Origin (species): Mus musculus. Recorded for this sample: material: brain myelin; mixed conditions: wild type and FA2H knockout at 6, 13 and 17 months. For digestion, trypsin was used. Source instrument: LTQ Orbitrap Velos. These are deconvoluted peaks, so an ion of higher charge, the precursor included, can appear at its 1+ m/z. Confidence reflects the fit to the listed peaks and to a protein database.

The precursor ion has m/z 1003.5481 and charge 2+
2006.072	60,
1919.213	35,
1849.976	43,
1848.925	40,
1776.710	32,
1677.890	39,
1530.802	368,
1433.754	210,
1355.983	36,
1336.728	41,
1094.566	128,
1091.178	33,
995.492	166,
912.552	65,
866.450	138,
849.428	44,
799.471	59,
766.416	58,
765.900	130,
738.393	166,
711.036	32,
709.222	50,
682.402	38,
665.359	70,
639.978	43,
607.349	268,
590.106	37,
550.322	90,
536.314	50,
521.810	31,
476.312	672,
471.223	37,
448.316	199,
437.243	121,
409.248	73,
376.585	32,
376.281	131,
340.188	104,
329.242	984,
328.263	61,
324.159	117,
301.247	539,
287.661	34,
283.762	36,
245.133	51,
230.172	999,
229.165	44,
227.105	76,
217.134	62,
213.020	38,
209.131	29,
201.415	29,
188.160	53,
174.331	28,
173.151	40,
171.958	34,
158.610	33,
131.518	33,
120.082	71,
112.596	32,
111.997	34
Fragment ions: 376.281 y1 +K(tmt), 550.322 y2 +C(pam), 607.349 y3 +G, 738.393 y4 +M, 866.450 y5 +Q, 995.492 y6 +E, 1094.566 y7 +V, 1433.754 y10 +PEI, 1530.802 y11 +P, 765.900 y11(2+), 1677.890 y12 +F, 329.242 b1 +(tmt)-V, 476.312 b2 +F, 799.471 b5 +PPE, 912.552 b6 +I, 849.428 y5-NH3, 301.247 a1, 448.316 a2, 217.134 int FP-CO, 227.105 int PE, 245.133 int FP, 324.159 int PPE, 340.188 int PEI, 437.243 int PPEI, 536.314 int PPEIV, 665.359 int PPEIVE, 120.082 imm F, 230.172 whole tag
Match: (tmt)-VFPPEIVEQMGC(pam)K(tmt) [secure, 99%]
PTMs: a TMT 6/10/11-plex tag on the N-terminus, propionamide on C12 and a TMT 6/10/11-plex tag on K13; Elemental formula: C85[13C]8H150N18[15N]2O24S2; Calculated monoisotopic mass: 2005.0782 Da; Error: +1.7 ppm; Share of listed intensity explained: 82%; Cleavages seen: 11 of 12; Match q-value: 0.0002; Taxon: Mus musculus; Observed mass: 2005.082 Da; Residues whose order the peaks leave open: P4-E5